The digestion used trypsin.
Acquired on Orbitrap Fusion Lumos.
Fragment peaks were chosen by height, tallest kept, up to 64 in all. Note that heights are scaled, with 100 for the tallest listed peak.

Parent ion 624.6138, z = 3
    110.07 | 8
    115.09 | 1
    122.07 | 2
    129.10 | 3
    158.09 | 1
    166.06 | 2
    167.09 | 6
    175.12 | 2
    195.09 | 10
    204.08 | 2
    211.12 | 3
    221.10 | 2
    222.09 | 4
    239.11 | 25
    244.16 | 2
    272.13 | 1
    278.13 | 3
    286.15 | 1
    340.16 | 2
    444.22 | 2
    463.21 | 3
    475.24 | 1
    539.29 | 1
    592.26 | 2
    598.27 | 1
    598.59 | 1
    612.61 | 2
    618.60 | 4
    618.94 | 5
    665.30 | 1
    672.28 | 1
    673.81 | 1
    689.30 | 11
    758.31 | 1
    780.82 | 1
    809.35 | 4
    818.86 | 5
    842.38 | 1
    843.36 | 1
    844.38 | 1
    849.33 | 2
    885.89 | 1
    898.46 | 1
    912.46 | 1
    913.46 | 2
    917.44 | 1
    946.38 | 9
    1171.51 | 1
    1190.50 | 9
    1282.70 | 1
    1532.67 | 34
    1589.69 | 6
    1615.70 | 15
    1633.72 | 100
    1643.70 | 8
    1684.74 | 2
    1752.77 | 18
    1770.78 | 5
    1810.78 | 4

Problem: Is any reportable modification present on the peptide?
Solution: The answer is yes: carbamidomethylation on C10 and carbamidomethylation on C13.

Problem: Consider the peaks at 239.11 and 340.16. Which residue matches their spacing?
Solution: Subtraction gives 101.05, which matches the residue mass of threonine (T) (101.05).

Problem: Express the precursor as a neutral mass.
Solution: Neutral mass = 3 × (m/z − 1.00728) = 1870.820 Da.

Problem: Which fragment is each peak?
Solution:
110.07: H immonium
158.09: y1-17
175.12: y1
211.12: a2
221.10: b2-18
239.11: b2
286.15: y3-17
340.16: b3
444.22: int(TGER)
463.21: y4
618.60: prec-18^3
618.94: prec-18^3 M+1
665.30: b6-17
672.28: y6-17
673.81: y11^2
689.30: y6
849.33: y7
885.89: y15^2
946.38: y8
1190.50: y10
1532.67: y13
1615.70: y14-18
1633.72: y14
1752.77: y15-18
1770.78: y15

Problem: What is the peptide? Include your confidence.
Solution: THTGERPFPC[Carbamidomethyl]PEC[Carbamidomethyl]GAR, probability 99%

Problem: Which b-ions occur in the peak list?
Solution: b2 and b3.